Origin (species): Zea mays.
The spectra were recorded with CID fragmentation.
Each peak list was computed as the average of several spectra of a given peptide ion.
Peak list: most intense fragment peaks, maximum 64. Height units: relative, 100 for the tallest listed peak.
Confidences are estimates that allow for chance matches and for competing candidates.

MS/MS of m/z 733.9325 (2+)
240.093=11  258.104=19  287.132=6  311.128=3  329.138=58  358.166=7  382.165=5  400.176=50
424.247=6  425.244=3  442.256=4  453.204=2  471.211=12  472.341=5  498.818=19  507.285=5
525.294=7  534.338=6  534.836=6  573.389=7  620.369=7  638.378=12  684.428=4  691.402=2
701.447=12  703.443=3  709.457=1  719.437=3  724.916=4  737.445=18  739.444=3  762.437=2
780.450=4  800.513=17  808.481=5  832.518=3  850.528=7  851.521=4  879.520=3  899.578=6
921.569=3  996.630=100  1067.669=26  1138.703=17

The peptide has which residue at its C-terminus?
K, that is, lysine.

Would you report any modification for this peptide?
Yes, the following: acetylation on the N-terminus.

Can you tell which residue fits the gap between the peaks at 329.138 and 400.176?
Gap of 71.038 observed, consistent with residue mass 71.037 for alanine (A).

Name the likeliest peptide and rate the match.
[+42.0106]-ASGAAAPVVQTLVLK (prob. 0.99)

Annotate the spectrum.
996.630 = y9+, 329.138 = b4+, 400.176 = b5+, 1067.669 = y10+, 258.104 = b3+, 498.818 = y9++, 1138.703 = y11+, 800.513 = y7+, 471.211 = b6+, 701.447 = y6+, 638.378 = int. PVVQTL, 240.093 = b3-H2O+, 573.389 = y5+, 525.294 = int. PVVQT, 287.132 = int. SGAA, 899.578 = y8+, 534.836 = y10++ M+1, 424.247 = int. PVVQ, 534.338 = y10++, 472.341 = y4+, 382.165 = b5-H2O+, 724.916 = prec-H2O++, 442.256 = int. VQTL, 311.128 = b4-H2O+, 425.244 = int. PVVQ M+1, 453.204 = b6-H2O+

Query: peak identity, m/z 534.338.
The peak at m/z 534.338 comes from y10++, that is, the last 10 residues (APVVQTLVLK), charge 2+.

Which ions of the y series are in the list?
y4, y5, y6, y7, y8, y9, y10 and y11.